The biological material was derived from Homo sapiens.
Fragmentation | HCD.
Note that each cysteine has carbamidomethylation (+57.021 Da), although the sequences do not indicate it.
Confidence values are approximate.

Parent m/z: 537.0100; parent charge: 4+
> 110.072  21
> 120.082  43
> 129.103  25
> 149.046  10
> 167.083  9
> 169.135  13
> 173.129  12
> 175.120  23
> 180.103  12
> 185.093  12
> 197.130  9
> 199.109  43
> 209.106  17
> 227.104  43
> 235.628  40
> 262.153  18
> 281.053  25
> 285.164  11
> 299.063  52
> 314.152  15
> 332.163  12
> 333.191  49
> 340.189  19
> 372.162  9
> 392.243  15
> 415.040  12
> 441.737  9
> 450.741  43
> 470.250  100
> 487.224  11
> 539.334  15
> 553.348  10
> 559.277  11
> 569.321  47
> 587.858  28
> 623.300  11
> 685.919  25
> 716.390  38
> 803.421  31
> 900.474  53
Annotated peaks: 110.072 (immonium H); 120.082 (immonium F); 167.083 (int. PS-H2O); 175.120 (y1); 185.093 (int. PS); 199.109 (a2); 209.106 (int. HA); 227.104 (b2); 235.628 (y4 2+); 262.153 (y2); 285.164 (y5 2+); 314.152 (int. PSF-H2O); 332.163 (int. PSF); 333.191 (y3); 340.189 (b3); 441.737 (y8-H2O 2+); 450.741 (y8 2+); 470.250 (y4); 487.224 (b4); 569.321 (y5); 716.390 (y6); 803.421 (y7); 900.474 (y8)
Call: PELM(+15.99)AEKDSLDPSFVHASR (confidence 90%)
PTMs: oxidation on M4 | Formula: C92H145N25O32S | Precursor mass error: -4.6 ppm | Intensity explained: 71% | Source protein: KH domain-containing, RNA-binding, signal transduction-associated protein 2 (KHDRBS2, Q5VWX1) | Precursor neutral mass: 2144.011 Da | Order not fixed by the main ion series: P1-E2, A5-D11